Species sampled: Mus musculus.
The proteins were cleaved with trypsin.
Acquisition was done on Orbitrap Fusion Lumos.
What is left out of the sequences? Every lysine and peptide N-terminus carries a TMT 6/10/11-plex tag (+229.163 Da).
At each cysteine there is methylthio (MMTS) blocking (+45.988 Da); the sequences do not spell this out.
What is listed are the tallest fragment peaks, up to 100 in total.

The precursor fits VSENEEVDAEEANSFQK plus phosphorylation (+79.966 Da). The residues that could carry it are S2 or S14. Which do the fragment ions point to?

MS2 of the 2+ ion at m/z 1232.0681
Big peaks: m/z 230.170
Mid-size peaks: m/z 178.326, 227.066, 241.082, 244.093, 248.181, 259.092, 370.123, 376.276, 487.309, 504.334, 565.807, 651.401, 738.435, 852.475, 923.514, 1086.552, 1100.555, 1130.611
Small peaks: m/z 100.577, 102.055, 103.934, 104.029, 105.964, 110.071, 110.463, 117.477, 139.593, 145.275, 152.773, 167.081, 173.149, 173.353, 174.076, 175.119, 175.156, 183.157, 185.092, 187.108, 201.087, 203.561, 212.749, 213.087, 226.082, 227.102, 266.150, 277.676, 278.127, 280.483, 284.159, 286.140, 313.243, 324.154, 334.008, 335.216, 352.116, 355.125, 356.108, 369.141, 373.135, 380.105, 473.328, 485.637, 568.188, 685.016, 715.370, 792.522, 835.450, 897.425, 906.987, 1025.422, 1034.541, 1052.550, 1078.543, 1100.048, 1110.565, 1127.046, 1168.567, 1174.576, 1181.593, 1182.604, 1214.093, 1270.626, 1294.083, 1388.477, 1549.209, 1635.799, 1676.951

Looking at y(4) at 738.435, y(5) at 852.475 and y(6) at 923.514, the match is with S2, not with S14. The modified residue is S2: VS[Phospho]ENEEVDAEEANSFQK.

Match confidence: secure, 99%
Labelled peaks: 376.276 -> y(1), 504.334 -> y(2), 651.401 -> y(3), 738.435 -> y(4), 852.475 -> y(5), 923.514 -> y(6), 1052.550 -> y(7), 1181.593 -> y(8), 487.309 -> y(2)-NH3, 835.450 -> y(5)-NH3, 1034.541 -> y(7)-H2O, 286.140 -> internal-VDA, 355.125 -> internal-ENE-H2O, 373.135 -> internal-ENE, 102.055 -> imm. E, 230.170 -> tag ion, 1182.604 -> y(8) iso1